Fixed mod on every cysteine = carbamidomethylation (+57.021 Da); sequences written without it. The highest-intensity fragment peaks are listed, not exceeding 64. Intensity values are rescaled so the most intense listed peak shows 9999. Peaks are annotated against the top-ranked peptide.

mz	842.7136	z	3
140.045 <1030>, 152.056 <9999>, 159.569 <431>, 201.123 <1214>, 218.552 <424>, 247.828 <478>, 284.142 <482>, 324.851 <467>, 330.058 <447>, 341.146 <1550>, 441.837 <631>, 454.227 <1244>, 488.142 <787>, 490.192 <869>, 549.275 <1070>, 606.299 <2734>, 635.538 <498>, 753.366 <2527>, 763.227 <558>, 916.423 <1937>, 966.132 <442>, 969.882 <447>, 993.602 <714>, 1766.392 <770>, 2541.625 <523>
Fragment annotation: 201.12 [a2], 341.15 [int PNE], 454.23 [int PNEL], 490.19 [int PYND], 549.28 [y4], 606.30 [y5], 753.37 [y6], 916.42 [y7]
Matches: {"EVPNELPYNDYFEYFGPNYR": "low, 60%", "none of these": "low, 40%"}

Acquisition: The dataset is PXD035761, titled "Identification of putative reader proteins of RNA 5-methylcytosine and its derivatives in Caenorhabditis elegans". The sample analysed here came from Caenorhabditis elegans. Whole-worm lysate pulldown with biotinylated modified RNA baits; TCEP reduction, iodoacetamide alkylation, Lys-C/trypsin digestion, C18 desalting; nano RP-LC (50 cm EASY-Spray C18, 4 h gradient) on Q Exactive, DDA top-15 HCD; MaxQuant, iBAQ. Conditions of this sample: material: whole worm lysate, RNA bait pulldown; time: gravid adult; medium: NGM plates with E. coli HB101. Proteins were digested with trypsin. Note that the instrument was Q Exactive. The peak lists were processed by MaxQuant, which moves fragments of known charge to their 1+ m/z.